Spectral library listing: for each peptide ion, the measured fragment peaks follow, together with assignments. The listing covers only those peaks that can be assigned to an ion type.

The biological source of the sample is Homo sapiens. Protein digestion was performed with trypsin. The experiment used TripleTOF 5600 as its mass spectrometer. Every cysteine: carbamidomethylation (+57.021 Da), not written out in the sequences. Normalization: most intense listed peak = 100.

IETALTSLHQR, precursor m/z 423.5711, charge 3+
86.098 (91) "immonium L/I"; 175.119 (29) "y1"; 215.139 (77) "a2"; 243.132 (50) "b2"; 286.177 (15) "internal TAL"; 303.178 (21) "y2";
427.750 (32) "y7^2+"; 440.236 (66) "y3"; 504.784 (14) "y9-H2O^2+"; 513.795 (95) "y9^2+"; 553.329 (33) "y4"; 569.304 (42) "y10-H2O^2+";
578.311 (37) "y10^2+"; 623.336 (14) "y5-NH3"; 640.357 (19) "y5"; 724.375 (16) "y6-NH3"; 741.391 (100) "y6"; 854.484 (28) "y7";
925.521 (16) "y8"
How sure: 0.99

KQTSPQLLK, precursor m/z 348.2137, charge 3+
84.083 (14) "immonium K-NH3"; 86.096 (23) "immonium L/I"; 129.104 (19) "y1-H2O"; 130.085 (17) "y1-NH3"; 147.116 (28) "y1"; 214.119 (17) "b4-H2O^2+";
226.122 (29) "internal PQ"; 230.113 (14) "internal QT"; 240.138 (11) "b2-NH3"; 260.198 (37) "y2"; 291.189 (32) "y5-NH3^2+"; 299.702 (55) "y5^2+";
335.685 (21) "b6^2+"; 339.202 (14) "internal PQL"; 340.204 (18) "b3-H2O"; 358.214 (21) "b3"; 373.274 (65) "y3"; 427.229 (79) "b4-H2O";
445.245 (100) "b4"; 484.319 (39) "y4-NH3"; 501.339 (35) "y4"; 542.294 (27) "b5"; 598.382 (58) "y5"; 670.362 (33) "b6"
How sure: 0.99